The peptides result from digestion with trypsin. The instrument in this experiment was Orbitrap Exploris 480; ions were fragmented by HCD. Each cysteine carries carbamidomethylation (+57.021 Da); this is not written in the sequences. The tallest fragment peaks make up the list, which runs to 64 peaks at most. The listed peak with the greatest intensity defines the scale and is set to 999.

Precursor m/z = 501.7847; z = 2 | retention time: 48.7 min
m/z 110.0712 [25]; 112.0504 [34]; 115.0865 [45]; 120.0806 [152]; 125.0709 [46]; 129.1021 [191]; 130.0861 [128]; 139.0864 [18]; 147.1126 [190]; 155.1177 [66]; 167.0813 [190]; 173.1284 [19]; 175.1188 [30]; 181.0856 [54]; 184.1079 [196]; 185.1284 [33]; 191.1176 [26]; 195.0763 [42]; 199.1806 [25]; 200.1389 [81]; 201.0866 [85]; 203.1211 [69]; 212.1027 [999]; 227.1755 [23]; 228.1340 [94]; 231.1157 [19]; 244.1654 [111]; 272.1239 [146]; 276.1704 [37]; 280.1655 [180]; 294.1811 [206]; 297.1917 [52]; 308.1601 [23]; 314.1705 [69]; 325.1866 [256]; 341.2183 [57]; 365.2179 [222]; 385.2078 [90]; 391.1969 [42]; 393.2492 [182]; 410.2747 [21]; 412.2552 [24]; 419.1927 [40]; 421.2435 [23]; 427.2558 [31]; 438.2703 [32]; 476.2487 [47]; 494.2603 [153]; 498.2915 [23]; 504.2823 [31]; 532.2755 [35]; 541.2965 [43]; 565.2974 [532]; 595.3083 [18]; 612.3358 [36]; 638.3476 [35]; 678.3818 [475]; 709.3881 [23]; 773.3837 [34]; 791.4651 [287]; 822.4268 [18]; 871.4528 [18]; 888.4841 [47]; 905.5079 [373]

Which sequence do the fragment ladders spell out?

Precursor m/z 501.7847 at 2+ works out to 1001.555 Da neutral mass.

y ladder, starting at 19.018 for water plus a proton, read from the C-terminus:
y1 147.1126: +128.0948 = K
y2 294.1811: +147.0685 = F
y? 565.2974: +271.1163 = a gap (could be D + R, in either order)
y? 678.3818: +113.0844 = L/I
From the last y ion to the intact peptide (MH+): 324.18 = an open gap

We read the b series from the N-terminus, starting from a proton (1.007):
b2 228.1340: +227.1267 = a gap (could be A + R, or L/I + N, or Q + V, in either order)
b3 325.1866: +97.0526 = P
b4 438.2703: +113.0837 = L/I
b6 612.3358: +174.0655 = possibly S + S
b7 709.3881: +97.0523 = P
Spacing between the final b ion and MH+ minus water: 275.16 = a gap (could be F + K, in either order)

Reading, N- to C-terminus: [227.1267]PL[174.0655]PFK (unresolved stretches are given as masses). Each L may be isoleucine.

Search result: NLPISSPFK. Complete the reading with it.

Gap 227.1267 -> NL (227.127)
Gap 174.0655 -> SS (174.064)
Whole peptide: calculated 1001.555 Da, measured 1001.555.

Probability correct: 95%
Annotated peaks:
mz,ion
120.0806,immonium F
129.1021,y1-H2O
130.0861,y1-NH3
147.1126,y1
200.1389,a2
228.1340,b2
272.1239,int SSP
276.1704,y2-H2O
294.1811,y2
297.1917,a3
308.1601,b3-NH3
325.1866,b3
385.2078,int PISS
410.2747,a4
419.1927,int SSPF
421.2435,b4-NH3
438.2703,b4
565.2974,y5
595.3083,b6-NH3
612.3358,b6
678.3818,y6
709.3881,b7